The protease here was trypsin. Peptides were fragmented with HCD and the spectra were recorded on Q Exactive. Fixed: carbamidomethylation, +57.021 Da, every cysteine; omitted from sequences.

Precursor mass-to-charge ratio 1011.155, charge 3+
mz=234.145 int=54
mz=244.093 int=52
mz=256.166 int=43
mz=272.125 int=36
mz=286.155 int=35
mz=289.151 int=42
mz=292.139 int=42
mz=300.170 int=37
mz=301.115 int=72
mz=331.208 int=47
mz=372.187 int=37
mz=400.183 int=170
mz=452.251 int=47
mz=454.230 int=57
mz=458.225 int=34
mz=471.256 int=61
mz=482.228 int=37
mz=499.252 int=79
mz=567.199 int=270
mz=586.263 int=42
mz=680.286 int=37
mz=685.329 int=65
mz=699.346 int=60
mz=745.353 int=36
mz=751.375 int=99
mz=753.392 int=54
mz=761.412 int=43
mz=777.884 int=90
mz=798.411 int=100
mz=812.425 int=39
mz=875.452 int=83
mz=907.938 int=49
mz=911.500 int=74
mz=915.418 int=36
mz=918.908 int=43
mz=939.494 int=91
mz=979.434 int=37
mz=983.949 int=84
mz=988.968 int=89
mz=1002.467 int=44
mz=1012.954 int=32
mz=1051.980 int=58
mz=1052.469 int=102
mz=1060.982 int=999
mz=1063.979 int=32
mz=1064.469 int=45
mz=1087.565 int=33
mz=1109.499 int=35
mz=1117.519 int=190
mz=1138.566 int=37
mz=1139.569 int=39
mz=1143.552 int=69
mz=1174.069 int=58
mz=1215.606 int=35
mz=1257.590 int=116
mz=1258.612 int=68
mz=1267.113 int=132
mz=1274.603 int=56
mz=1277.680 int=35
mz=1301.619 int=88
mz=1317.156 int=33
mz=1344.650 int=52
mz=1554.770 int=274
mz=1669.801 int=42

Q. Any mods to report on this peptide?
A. Negative.

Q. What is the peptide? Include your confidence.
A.
  VGDQVWLIPGHCDPTVNMHNWMLGVR (0.99)

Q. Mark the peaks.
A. 331.208 [y3]; 761.412 [y6]; 875.452 [y7]; 1143.552 [y9]; 1257.590 [y10]; 1554.770 [y13]; 777.884 [y13 2+]; 1669.801 [y14]; 915.418 [y15 2+]; 983.949 [y16 2+]; 1060.982 [y18 2+]; 1117.519 [y19 2+]; 1174.069 [y20 2+]; 1267.113 [y21 2+]; 272.125 [b3]; 400.183 [b4]; 499.252 [b5]; 685.329 [b6]; 798.411 [b7]; 911.500 [b8]; 1051.980 [y18-H2O 2+]; 1052.469 [y18-NH3 2+]; 1258.612 [y21-NH3 2+]; 482.228 [b5-NH3]; 1344.650 [b12-H2O]; 372.187 [a4]; 471.256 [a5]; 244.093 [int(DQ)]; 286.155 [int(VW)]; 292.139 [int(PGH)]; 300.170 [int(WL)]; 301.115 [int(GDQ)]; 567.199 [int(PGHCD)]